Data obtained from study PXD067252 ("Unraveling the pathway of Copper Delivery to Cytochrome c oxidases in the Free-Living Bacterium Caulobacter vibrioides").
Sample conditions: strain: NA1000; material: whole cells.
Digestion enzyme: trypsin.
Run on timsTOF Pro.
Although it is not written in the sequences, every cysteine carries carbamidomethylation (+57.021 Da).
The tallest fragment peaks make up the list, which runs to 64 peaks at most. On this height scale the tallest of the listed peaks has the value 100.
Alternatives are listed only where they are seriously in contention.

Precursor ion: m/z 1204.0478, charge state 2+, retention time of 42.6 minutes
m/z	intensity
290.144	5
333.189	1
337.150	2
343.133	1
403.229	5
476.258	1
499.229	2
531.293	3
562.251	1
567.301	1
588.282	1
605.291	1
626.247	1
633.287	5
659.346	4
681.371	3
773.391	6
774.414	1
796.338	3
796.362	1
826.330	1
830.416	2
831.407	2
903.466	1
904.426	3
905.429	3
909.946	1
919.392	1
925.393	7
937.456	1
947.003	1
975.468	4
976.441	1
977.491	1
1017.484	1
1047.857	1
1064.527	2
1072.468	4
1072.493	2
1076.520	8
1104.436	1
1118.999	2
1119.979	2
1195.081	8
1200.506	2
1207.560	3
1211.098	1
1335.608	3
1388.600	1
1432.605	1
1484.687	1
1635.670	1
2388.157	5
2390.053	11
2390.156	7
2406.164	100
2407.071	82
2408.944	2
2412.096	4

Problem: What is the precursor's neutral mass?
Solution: Take the m/z, subtract 1.00728, multiply what remains by 2, and you get 2406.081 Da.

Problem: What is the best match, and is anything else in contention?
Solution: AVADFEYEFQMTAMNQQLDR
P(correct): 0.90

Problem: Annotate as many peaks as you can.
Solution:
m/z 290.144: y2
m/z 403.229: y3
m/z 531.293: y4
m/z 659.346: y5
m/z 773.391: y6
m/z 904.426: y7
m/z 975.468: y8
m/z 1076.520: y9
m/z 1207.560: y10
m/z 1335.608: y11
m/z 1118.999: y18 2+
m/z 633.287: b6
m/z 796.362: b7
m/z 925.393: b8
m/z 1072.468: b9
m/z 1200.506: b10
m/z 1432.605: b12
m/z 605.291: a6
m/z 2407.071: prec
m/z 905.429: y7 isotope

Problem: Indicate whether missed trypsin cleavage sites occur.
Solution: Zero.

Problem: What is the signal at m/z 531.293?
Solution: Peak m/z 531.293 -> y4: the last 4 residues (QLDR), charge 1+.